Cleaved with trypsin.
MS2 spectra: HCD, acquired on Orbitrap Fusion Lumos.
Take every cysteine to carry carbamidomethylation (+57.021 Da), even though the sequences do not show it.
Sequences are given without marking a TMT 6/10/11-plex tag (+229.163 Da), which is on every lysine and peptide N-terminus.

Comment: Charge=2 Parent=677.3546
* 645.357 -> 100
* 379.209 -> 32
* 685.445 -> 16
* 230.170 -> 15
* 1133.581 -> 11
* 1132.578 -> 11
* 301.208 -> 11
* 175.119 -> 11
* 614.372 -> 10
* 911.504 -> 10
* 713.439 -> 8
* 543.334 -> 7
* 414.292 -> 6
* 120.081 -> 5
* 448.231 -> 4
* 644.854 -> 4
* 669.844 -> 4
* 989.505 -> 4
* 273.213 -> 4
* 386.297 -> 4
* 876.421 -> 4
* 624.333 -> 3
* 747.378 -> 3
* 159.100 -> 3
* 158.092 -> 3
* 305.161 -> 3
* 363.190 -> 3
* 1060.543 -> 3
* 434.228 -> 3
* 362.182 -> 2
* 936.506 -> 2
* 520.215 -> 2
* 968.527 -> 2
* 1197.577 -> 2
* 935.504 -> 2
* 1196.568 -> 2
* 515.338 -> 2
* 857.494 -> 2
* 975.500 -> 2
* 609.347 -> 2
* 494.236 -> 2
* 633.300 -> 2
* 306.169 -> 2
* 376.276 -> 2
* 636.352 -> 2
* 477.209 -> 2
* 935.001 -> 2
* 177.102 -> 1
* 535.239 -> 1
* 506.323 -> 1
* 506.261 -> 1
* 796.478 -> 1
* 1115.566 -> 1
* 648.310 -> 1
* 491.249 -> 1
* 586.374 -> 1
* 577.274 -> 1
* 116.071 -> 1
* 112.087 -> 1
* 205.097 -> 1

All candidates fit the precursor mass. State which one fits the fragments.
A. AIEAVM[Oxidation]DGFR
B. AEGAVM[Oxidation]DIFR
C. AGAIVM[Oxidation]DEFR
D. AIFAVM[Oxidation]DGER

A. Ion matches (b and y): 9 for A, 3 for B, 2 for C and 3 for D.

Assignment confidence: secure
Peak identities: 112.087 Imm-R-NH3; 120.081 Imm-F; 158.092 y1-NH3+; 175.119 y1+; 230.170 tag ion; 273.213 a1+; 301.208 b1+; 305.161 y2-NH3+; 362.182 y3-NH3+; 379.209 y3+; 386.297 a2+; 414.292 b2+; 477.209 y4-NH3+; 494.236 y4+; 515.338 a3+; 543.334 b3+; 577.274 y5-CH4SO+; 586.374 a4+; 614.372 b4+; 645.357 precursor-CH4SO++; 685.445 a5+; 713.439 b5+; 747.378 y7-CH4SO+; 796.478 b6-CH4SO+; 876.421 y8-CH4SO+; 911.504 b7-CH4SO+; 968.527 b8-CH4SO+; 975.500 b7+; 989.505 y9-CH4SO+